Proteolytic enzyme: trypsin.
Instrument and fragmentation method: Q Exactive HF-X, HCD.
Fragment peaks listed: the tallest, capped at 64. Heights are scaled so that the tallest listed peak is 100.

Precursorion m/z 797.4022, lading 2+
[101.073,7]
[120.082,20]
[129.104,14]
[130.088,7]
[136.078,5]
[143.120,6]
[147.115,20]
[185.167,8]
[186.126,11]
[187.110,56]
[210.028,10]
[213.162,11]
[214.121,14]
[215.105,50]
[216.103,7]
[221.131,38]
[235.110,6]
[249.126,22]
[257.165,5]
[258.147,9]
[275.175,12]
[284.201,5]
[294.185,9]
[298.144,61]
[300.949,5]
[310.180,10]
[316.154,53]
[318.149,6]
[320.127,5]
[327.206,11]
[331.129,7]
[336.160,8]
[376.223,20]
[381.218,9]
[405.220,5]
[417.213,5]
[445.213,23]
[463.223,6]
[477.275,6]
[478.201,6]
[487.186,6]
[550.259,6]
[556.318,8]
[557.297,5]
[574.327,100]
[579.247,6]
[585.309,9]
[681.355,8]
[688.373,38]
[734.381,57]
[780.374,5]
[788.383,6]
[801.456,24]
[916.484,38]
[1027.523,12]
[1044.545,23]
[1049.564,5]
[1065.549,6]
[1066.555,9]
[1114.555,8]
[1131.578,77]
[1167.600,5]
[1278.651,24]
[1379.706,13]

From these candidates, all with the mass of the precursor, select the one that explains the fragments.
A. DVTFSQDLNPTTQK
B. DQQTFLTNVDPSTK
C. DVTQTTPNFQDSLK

DVTFSQDLNPTTQK, option A.

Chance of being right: 0.99
Marked peaks:
574.327,y5+
1131.578,y10+
298.144,b3-H2O+
187.110,a2+
316.154,b3+
215.105,b2+
916.484,y8+
688.373,y6+
221.131,int. TF-CO
801.456,y7+
1278.651,y11+
445.213,b4-H2O+
1044.545,y9+
249.126,int. TF
147.115,y1+
376.223,y3+
120.082,immonium F
129.104,y1-H2O+
1379.706,y12+
1027.523,y9-NH3+
275.175,y2+
258.147,y2-NH3+
1114.555,y10-NH3+
336.160,int. TFS
556.318,y5-H2O+
331.129,int. SQD
101.073,immonium Q
130.088,y1-NH3+
216.103,int. SQ
550.259,b5+
478.201,int. FSQD
235.110,int. FS
318.149,int. TFS-H2O
463.223,b4+
477.275,y4+
557.297,y5-NH3+
257.165,y2-H2O+